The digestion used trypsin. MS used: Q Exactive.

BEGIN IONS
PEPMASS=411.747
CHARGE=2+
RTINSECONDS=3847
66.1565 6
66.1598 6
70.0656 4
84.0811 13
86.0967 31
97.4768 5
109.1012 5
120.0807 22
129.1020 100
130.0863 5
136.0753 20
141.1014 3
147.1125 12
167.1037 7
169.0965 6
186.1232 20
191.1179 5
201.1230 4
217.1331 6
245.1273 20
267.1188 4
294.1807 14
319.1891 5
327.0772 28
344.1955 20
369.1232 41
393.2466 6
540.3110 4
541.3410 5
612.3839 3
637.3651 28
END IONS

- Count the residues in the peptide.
  It has 7 residues.

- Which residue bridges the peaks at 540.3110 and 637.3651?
  The match is proline (P): gap 97.0541, residue mass 97.0528.

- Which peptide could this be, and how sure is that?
  GKPFVFK
Match probability: 99%

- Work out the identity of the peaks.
  Imm-P at 70.0656, Imm-K-NH3 at 84.0811, Imm-F at 120.0807, y1-H2O at 129.1020, y1-NH3 at 130.0863, y1 at 147.1125, b2-NH3 at 169.0965, b2 at 186.1232, y2 at 294.1807, y5++ at 319.1891, PFV internal at 344.1955, y3 at 393.2466, y4 at 540.3110, y5 at 637.3651

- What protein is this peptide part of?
  FK506-binding protein 4 (FPR4, Q06205), residues 329 to 335.

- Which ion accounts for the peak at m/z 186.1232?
  m/z 186.1232: b2, the first 2 residues (GK), charge 1+.

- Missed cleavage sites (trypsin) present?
  Missed sites: 0.

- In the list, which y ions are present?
  y1, y2, y3, y4 and y5.